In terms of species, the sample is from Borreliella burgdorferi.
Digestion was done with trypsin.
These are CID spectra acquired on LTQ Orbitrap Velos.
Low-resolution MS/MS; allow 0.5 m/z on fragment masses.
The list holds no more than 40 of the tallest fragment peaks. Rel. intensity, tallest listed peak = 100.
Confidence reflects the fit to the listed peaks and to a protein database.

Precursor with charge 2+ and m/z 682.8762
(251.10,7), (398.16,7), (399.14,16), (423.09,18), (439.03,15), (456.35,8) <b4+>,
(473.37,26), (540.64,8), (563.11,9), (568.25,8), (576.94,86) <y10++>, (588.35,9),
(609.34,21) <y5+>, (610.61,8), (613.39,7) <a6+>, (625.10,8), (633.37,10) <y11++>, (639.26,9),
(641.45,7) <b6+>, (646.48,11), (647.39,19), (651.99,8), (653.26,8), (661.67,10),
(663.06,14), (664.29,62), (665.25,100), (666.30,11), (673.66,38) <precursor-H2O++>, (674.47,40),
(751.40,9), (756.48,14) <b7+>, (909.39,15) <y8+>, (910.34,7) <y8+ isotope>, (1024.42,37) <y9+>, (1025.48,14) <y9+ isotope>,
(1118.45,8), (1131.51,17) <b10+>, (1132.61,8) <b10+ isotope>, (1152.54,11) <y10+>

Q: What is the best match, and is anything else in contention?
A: {"VLKDGQDYVISK": "99%"}

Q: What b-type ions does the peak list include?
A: b4, b6, b7 and b10.